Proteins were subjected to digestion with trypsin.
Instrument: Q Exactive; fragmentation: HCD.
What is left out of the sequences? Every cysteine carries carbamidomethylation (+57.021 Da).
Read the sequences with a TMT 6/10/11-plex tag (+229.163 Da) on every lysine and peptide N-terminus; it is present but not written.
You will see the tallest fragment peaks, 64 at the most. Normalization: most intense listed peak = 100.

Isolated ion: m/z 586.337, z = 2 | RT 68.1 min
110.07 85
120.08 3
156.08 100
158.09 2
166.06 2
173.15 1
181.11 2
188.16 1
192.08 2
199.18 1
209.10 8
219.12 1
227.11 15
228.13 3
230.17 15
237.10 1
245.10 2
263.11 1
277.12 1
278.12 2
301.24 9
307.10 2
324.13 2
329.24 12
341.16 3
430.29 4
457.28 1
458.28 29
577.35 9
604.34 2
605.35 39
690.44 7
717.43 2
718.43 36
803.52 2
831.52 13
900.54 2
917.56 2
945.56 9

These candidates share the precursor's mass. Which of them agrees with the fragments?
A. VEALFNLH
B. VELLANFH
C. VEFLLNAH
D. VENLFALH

VEFLLNAH (C). Matched ions (b and y): 3 for A, 3 for B, 9 for C and 3 for D.

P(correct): 99%
What each peak is:
110.07: imm(H)
120.08: imm(F)
156.08: y1
209.10: y2-H2O
227.11: y2
228.13: internal LN
230.17: tag ion
277.12: internal EF
301.24: a1
324.13: y3-NH3
329.24: b1
341.16: y3
430.29: a2
458.28: b2
577.35: a3
605.35: b3
690.44: a4
718.43: b4
803.52: a5
831.52: b5
917.56: a6
945.56: b6